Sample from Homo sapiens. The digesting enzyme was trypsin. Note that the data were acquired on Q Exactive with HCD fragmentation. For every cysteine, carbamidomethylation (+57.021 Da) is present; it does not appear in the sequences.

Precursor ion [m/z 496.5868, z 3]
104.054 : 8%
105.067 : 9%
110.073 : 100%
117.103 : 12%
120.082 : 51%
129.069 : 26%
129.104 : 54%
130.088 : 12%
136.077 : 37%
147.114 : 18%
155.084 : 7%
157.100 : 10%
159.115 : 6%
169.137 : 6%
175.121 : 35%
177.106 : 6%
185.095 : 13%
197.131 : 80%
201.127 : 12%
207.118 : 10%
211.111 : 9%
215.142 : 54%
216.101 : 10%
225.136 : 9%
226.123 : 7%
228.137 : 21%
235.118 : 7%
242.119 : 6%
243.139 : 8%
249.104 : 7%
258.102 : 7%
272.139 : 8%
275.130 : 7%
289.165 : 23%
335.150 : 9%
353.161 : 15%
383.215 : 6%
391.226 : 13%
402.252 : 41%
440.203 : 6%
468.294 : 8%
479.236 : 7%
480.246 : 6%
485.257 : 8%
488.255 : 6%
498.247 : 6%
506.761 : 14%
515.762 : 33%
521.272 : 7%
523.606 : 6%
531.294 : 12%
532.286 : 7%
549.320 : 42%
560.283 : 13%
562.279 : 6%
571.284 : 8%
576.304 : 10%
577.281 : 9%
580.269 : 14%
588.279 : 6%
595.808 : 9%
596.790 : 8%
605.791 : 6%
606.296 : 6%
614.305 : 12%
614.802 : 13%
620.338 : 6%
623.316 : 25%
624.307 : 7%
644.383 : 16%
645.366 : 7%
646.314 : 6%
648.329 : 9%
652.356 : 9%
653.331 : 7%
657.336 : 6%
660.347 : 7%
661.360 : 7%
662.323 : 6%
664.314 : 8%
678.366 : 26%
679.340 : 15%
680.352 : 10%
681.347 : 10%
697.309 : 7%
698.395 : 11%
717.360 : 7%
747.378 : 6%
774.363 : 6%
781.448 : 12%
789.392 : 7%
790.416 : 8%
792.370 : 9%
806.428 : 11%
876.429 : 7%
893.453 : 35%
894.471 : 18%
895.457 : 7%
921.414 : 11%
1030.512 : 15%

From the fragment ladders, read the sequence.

The neutral mass calculated from the precursor m/z 496.5868 and charge 3+ is 1486.739 Da.

The y ladder begins at 19.018 (water plus a proton) and is read from the C-terminus:
y1 175.121: +156.103 = R
y2 289.165: +114.044 = N
y3 402.252: +113.087 = L/I
y4 549.320: +147.068 = F
y5 678.366: +129.046 = E
y6 806.428: +128.062 = Q
y7 893.453: +87.025 = S
y8 1030.512: +137.059 = H
Beyond the last y ion, up to the whole peptide (MH+): 457.23 = a gap of unknown composition

So far the sequence reads <gap 457.23>HSQEFLNR, with masses in place of the unread parts. Any L could be I.

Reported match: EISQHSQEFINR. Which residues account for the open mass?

EISQ accounts for the 457.23 gap (calc. 457.217).
The peptide's calculated mass is 1486.716 Da.

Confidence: confident
Matched peaks: [(110.073, "imm H"), (120.082, "imm F"), (175.121, "y1"), (201.127, "internal-IS"), (215.142, "a2"), (216.101, "internal-SQ"), (228.137, "internal-IN"), (243.139, "b2"), (272.139, "y2-NH3"), (289.165, "y2"), (335.150, "internal-SQH-H2O"), (353.161, "internal-SQH"), (402.252, "y3"), (506.761, "y8-H2O(2+)"), (515.762, "y8(2+)"), (532.286, "y4-NH3"), (549.320, "y4"), (571.284, "y9-NH3(2+)"), (577.281, "b5-H2O"), (614.305, "y10-H2O(2+)"), (614.802, "y10-NH3(2+)"), (623.316, "y10(2+)"), (660.347, "y5-H2O"), (664.314, "b6-H2O"), (678.366, "y5"), (789.392, "y6-NH3"), (792.370, "b7-H2O"), (806.428, "y6"), (876.429, "y7-NH3"), (893.453, "y7"), (921.414, "b8-H2O"), (1030.512, "y8")]